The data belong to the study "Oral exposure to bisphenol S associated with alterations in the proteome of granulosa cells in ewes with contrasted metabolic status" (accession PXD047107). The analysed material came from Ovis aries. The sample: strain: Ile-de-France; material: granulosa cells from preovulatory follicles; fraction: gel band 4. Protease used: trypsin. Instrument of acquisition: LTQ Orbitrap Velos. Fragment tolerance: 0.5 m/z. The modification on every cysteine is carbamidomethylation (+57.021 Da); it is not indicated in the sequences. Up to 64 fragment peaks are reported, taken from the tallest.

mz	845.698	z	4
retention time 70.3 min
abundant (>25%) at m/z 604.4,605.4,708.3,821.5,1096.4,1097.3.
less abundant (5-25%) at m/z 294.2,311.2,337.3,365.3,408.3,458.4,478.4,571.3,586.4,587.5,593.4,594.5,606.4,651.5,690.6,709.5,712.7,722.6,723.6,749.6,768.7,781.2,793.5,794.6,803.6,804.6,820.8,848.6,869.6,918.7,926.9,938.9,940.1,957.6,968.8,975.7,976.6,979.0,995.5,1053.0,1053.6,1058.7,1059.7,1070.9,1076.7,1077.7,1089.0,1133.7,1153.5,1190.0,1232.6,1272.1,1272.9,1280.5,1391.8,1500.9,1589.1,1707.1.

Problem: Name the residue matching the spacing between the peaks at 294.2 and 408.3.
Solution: Observed 114.1, residue mass 114.0, matched to asparagine (N).

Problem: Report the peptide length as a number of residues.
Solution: 31 residues long.

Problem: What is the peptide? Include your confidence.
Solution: AVGHLDDLPGTLSDLSDLHAHKLRVDPVNFK, 0.99

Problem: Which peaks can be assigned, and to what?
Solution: 294.2 (y2), 408.3 (y3), 604.4 (y5), 712.7 (y12^2+), 781.2 (y13^2+), 938.9 (y16^2+), 995.5 (y17^2+), 1053.0 (y18^2+), 1096.4 (y19^2+), 1280.5 (y23^2+), 1070.9 (y29^3+), 365.3 (b4), 478.4 (b5), 593.4 (b6), 708.3 (b7), 821.5 (b8), 918.7 (b9), 975.7 (b10), 1076.7 (b11), 1391.8 (b14), 979.0 (b19^2+), 586.4 (y5-H2O), 803.6 (b8-H2O), 337.3 (a4), 793.5 (a8), 605.4 (y5 iso1), 709.5 (b7 iso1), 804.6 (b8-H2O iso1)